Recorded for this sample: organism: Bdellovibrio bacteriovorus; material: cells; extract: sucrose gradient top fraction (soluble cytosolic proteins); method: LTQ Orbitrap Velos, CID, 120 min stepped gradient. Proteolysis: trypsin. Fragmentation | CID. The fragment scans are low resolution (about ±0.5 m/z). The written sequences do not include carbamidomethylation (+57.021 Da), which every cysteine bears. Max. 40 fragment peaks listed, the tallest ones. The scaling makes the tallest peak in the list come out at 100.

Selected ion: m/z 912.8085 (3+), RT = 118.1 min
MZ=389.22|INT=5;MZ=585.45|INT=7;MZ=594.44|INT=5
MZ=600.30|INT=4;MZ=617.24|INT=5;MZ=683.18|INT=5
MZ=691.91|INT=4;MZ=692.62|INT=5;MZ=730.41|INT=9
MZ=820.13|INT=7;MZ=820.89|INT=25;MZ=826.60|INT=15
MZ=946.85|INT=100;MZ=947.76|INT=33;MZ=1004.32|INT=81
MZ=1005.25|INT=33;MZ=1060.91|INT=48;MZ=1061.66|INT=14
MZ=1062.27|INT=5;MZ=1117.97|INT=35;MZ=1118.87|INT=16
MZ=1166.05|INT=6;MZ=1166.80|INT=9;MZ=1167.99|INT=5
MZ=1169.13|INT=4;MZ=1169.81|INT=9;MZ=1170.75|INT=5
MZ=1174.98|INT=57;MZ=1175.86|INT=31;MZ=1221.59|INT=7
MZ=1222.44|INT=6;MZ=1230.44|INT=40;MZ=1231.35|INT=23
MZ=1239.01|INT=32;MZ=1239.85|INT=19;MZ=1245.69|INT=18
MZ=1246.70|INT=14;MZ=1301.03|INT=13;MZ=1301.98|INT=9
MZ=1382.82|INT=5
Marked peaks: 594.44 = y6+ | 1245.69 = y12+ | 1382.82 = y13+ | 691.91 = y13++ | 946.85 = y18++ | 1004.32 = y19++ | 1060.91 = y20++ | 1117.97 = y21++ | 1174.98 = y22++ | 1239.01 = y23++ | 389.22 = b3+ | 617.24 = b5+ | 730.41 = b6+ | 600.30 = b5-NH3+ | 1246.70 = y12+ isotope
ID: M[Oxidation]IQNNLDPVIAEHPENLVVYGGIGK (prob. 90%)
Monoisotopic mass: 2735.3953 Da
Precursor error: +3.1 ppm
Bond coverage: 9 of 24
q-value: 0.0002